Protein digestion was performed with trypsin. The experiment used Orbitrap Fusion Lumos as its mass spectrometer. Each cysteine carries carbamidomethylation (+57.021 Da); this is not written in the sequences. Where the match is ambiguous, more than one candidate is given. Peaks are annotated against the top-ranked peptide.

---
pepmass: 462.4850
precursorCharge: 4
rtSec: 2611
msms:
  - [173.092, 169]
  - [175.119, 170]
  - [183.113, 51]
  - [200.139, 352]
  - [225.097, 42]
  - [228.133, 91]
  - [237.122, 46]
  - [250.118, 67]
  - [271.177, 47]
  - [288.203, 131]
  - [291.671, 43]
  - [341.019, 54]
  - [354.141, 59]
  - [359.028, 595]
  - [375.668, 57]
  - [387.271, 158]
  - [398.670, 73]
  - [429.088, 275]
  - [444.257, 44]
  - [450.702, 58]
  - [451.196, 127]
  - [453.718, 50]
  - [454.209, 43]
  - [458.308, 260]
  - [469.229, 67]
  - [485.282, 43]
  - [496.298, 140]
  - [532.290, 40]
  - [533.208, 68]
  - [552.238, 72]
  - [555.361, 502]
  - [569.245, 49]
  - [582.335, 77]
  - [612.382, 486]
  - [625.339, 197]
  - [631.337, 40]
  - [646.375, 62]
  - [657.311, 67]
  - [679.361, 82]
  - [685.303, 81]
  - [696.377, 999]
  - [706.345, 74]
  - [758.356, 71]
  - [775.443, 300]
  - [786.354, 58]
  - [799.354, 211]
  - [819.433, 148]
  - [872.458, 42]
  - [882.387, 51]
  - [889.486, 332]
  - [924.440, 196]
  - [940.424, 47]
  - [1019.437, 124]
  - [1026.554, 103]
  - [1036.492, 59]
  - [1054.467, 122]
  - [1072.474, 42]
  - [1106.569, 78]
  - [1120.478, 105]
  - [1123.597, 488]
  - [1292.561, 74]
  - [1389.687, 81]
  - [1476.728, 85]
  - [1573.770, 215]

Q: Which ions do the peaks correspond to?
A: y1+ +R at 175.119; y2+ +L at 288.203; y3+ +V at 387.271; y4+ +A at 458.308; y5+ +P at 555.361; y6+ +G at 612.382; y7+ +Y at 775.443; y8+ +N at 889.486; y9+ +H at 1026.554; y10+ +P at 1123.597; y12+ +HE at 1389.687; y13+ +S at 1476.728; y14+ +P at 1573.770; b2+ +TA at 173.092; b10+ at 1072.474; b12+ +YG at 1292.561; y2-NH3+ at 271.177; y8-NH3+ at 872.458; y10-NH3+ at 1106.569; b9-H2O+ at 940.424; b10-H2O+ at 1054.467; int SH at 225.097; int SHE at 354.141; int PSHE at 451.196; int PHNYG at 569.245; int PSHEPH at 685.303

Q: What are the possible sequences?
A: TATPSHEPHNYGPAVLR [near certain, 99%]